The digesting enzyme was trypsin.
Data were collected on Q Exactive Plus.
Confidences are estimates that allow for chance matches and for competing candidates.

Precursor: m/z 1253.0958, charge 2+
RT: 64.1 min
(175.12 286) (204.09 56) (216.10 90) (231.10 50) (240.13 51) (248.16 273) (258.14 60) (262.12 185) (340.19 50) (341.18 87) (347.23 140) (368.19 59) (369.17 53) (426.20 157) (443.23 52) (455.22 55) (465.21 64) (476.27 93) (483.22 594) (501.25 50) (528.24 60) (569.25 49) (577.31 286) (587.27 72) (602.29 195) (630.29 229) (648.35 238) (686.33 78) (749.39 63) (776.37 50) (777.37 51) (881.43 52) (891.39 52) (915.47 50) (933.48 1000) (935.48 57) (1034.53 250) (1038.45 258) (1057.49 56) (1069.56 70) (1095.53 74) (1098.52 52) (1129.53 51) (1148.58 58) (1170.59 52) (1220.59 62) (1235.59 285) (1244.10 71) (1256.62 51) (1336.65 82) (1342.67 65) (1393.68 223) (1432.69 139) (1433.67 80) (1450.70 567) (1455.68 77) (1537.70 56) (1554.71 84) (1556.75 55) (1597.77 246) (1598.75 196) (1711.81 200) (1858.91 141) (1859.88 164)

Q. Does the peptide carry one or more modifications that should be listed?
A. None.

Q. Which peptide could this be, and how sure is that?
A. QSGLGGFFNFGGTSNTPSTATEVTK
Reliability: secure, 99%

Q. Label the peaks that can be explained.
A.
* 216.10 = b2
* 231.10 = internal-TE
* 240.13 = internal-SGL-18
* 248.16 = y2
* 258.14 = internal-SGL
* 262.12 = internal-FN
* 347.23 = y3
* 368.19 = b4-18
* 369.17 = b4-17
* 426.20 = b5-17
* 443.23 = b5
* 476.27 = y4
* 483.22 = b6-17
* 577.31 = y5
* 587.27 = internal-PSTATE
* 630.29 = b7-17
* 648.35 = y6
* 749.39 = y7
* 776.37 = b8-18
* 891.39 = b9-17
* 915.47 = y9-18
* 933.48 = y9
* 1034.53 = y10
* 1038.45 = b10-17
* 1148.58 = y11
* 1235.59 = y12
* 1244.10 = precursor-18(2+)
* 1336.65 = y13
* 1393.68 = y14
* 1432.69 = y15-18
* 1433.67 = y15-17
* 1450.70 = y15
* 1554.71 = b16-18
* 1597.77 = y16
* 1711.81 = y17
* 1858.91 = y18

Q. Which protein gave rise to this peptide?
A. Uncharacterized protein (PTTT1_LOCUS4324, A0A8J9WZW6), residues 517 to 541.

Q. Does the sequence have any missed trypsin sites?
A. Missed cleavages: none.

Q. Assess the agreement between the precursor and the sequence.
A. Referenced to the computed m/z of 1253.0982, the error is -2.0 ppm.

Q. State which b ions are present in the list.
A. b2 and b5.